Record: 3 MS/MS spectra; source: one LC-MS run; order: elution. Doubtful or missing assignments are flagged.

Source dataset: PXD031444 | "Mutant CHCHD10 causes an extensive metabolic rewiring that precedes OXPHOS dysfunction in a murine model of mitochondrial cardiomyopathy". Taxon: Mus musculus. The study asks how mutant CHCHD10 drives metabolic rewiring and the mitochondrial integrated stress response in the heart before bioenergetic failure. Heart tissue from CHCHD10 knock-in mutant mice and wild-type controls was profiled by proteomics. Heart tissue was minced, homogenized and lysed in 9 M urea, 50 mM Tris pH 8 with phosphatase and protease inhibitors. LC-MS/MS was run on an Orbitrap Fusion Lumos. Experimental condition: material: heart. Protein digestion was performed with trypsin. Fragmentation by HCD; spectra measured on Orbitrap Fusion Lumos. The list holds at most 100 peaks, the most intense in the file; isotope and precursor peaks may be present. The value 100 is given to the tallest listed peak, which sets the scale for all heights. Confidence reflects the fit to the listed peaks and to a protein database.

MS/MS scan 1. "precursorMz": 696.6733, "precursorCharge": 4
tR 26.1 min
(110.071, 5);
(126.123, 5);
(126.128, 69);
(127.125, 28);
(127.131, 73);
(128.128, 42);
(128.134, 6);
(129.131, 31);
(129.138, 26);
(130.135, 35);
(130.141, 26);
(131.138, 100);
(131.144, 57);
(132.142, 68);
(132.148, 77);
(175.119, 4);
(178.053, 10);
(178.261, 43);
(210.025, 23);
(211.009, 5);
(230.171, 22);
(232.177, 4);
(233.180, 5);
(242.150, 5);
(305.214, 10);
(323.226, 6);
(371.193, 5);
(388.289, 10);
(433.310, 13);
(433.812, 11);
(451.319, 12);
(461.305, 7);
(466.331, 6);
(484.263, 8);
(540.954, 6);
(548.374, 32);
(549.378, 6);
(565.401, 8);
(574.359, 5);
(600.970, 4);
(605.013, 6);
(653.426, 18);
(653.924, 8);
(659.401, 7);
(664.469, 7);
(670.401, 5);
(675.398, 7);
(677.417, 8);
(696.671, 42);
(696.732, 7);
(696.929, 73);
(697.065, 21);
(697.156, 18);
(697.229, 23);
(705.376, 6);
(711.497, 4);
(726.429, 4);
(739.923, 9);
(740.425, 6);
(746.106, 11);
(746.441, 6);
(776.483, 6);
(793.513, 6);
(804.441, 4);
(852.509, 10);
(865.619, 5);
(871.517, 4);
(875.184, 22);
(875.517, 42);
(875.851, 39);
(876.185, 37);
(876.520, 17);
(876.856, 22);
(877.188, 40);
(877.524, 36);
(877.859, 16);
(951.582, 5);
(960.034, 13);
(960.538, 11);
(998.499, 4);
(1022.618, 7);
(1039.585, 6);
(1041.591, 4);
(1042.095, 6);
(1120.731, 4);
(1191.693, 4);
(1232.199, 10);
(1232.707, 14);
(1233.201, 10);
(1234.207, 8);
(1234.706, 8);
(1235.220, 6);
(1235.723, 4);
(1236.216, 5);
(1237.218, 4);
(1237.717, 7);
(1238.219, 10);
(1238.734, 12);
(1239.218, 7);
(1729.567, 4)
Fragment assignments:
- tag reporter, 126.12
- tag reporter, 126.13
- tag reporter, 127.13
- tag reporter, 127.13
- tag reporter, 128.13
- tag reporter, 128.13
- tag reporter, 129.13
- tag reporter, 129.14
- tag reporter, 130.14
- tag reporter, 130.14
- tag reporter, 131.14
- tag reporter, 131.14
- tag reporter, 132.14
- tag reporter, 132.15
- cleaved tag, 305.21
- b2^2, 433.31
- b2^2 13C, 433.81
- y1, 451.32
- y2, 548.37
- y2 13C, 549.38
- y6^2, 653.43
- y6^2 13C, 653.92
- y3-H2O, 659.40
- b6^2, 675.40
- y3, 677.42
- p^4, 696.67
- b7^2, 739.92
- b7^2 13C, 740.43
- b11^3, 746.11
- b11^3 13C, 746.44
- y4, 776.48
- b2, 865.62
- y11^2, 960.03
- y11^2 13C, 960.54
Proposed peptides: {"K[TMTpro]K[TMTpro]PEEEEPK[TMTpro]VEPK[TMTpro]": "60%", "[TMTpro]-KK[TMTpro]PEEEEPK[TMTpro]VEPK[TMTpro]": "35%"}
These differ only in where the modification sits.

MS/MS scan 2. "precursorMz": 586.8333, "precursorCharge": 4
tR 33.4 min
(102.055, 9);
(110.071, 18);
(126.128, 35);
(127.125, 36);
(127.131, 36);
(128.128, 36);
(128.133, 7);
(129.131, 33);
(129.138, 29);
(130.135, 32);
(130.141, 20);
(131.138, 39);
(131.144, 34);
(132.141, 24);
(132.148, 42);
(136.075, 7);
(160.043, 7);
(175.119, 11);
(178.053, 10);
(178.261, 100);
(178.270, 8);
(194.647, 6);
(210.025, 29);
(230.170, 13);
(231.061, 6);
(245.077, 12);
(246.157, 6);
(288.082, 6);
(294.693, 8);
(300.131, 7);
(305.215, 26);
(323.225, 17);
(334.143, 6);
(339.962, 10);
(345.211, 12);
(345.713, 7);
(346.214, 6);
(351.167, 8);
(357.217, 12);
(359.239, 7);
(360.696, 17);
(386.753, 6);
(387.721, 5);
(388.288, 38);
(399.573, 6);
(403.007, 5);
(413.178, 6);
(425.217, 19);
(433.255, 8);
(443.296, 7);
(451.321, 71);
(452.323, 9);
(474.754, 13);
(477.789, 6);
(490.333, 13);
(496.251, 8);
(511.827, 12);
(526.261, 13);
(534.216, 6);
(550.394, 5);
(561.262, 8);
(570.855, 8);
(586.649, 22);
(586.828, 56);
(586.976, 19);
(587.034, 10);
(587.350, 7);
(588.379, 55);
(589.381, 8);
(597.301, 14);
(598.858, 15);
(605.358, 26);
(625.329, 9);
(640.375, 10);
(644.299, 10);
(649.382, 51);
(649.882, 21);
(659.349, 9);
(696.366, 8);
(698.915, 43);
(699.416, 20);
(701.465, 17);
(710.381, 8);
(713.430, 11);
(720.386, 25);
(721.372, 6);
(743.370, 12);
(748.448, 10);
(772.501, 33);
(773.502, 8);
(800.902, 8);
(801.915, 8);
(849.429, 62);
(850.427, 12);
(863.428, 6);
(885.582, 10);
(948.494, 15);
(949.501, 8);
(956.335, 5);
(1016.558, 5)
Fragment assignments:
- imm(E), 102.06
- imm(H), 110.07
- tag reporter, 126.13
- tag reporter, 127.13
- tag reporter, 127.13
- tag reporter, 128.13
- tag reporter, 128.13
- tag reporter, 129.13
- tag reporter, 129.14
- tag reporter, 130.14
- tag reporter, 130.14
- tag reporter, 131.14
- tag reporter, 131.14
- tag reporter, 132.14
- tag reporter, 132.15
- internal DD, 231.06
- internal DE, 245.08
- internal GDD, 288.08
- y2^2, 294.69
- cleaved tag, 305.22
- b4^2, 360.70
- y4^2, 386.75
- y8^3, 399.57
- internal TSSH, 413.18
- b5^2, 425.22
- y9^3, 433.26
- y5^2, 443.30
- y1, 451.32
- y1 13C, 452.32
- b6^2, 474.75
- b2, 490.33
- y6^2, 511.83
- y8^2, 598.86
- b3, 605.36
- y9-H2O^2, 640.38
- y9^2, 649.38
- y9^2 13C, 649.88
- y10^2, 698.92
- y10^2 13C, 699.42
- y3, 701.47
- b4, 720.39
- b11-H2O^2, 721.37
- y11^2, 748.45
- y4, 772.50
- y4 13C, 773.50
- b5, 849.43
- b5 13C, 850.43
- y5, 885.58
- b6, 948.49
- b6 13C, 949.50
Proposed peptides: {"K[TMTpro]GDDEVVTSSHLAIHK[TMTpro]": "99%"}

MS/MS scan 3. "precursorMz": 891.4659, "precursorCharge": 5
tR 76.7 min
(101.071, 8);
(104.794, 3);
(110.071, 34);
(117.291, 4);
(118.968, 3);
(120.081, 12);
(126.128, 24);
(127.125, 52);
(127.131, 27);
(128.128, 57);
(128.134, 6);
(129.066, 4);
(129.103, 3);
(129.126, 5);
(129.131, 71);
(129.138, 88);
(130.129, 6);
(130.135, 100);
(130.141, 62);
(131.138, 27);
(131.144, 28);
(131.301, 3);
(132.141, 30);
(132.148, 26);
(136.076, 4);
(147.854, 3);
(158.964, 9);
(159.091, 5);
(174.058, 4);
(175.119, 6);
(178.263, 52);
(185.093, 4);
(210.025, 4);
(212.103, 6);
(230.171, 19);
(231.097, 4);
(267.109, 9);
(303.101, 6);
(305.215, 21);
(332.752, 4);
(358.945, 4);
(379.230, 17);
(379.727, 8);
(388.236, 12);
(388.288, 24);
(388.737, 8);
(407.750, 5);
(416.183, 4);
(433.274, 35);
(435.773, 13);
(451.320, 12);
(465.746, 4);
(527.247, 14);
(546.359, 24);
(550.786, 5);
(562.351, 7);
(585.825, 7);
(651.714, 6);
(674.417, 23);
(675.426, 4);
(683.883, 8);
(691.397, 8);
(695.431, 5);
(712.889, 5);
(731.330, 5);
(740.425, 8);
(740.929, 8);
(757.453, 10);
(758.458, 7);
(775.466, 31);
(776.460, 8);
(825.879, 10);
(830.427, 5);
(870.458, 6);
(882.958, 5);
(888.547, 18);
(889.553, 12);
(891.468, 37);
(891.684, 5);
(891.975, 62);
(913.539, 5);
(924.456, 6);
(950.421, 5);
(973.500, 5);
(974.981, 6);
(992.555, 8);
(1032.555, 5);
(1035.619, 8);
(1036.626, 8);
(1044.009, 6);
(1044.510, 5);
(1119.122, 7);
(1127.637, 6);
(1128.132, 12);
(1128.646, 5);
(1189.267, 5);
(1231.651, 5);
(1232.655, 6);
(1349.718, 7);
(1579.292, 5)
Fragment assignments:
- imm(Q), 101.07
- imm(H), 110.07
- imm(F), 120.08
- tag reporter, 126.13
- tag reporter, 127.13
- tag reporter, 127.13
- tag reporter, 128.13
- tag reporter, 128.13
- tag reporter, 129.13
- tag reporter, 129.13
- tag reporter, 129.14
- tag reporter, 130.13
- tag reporter, 130.14
- tag reporter, 130.14
- tag reporter, 131.14
- tag reporter, 131.14
- tag reporter, 132.14
- tag reporter, 132.15
- cleaved tag, 305.22
- b1, 433.27
- y4, 527.25
- b2, 546.36
- b3, 674.42
- b3 13C, 675.43
- internal EEK[TMTpro], 691.40
- b4-H2O, 757.45
- b4-H2O 13C, 758.46
- b4, 775.47
- b5, 888.55
- b5 13C, 889.55
- p^5, 891.47
- y13^2, 924.46
- y14^2, 974.98
- b11^2, 992.56
- b6, 1035.62
- b6 13C, 1036.63
- b14-H2O^2, 1119.12
- b14^2, 1128.13
- y25^3, 1189.27
Proposed peptides: {"[TMTpro]-QLQTLFQ[Deamidated]EEK[TMTpro]ELGTLHTEETQEGSQK[TMTpro]HEEL": "70%", "[TMTpro]-QLQTLFQEEK[TMTpro]ELGTLHTEETQEGSQK[TMTpro]HEEL with an M+1 precursor": "10%", "anything else": "20%"}
A deamidated peptide is hard to tell from a heavier isotope of the unmodified one.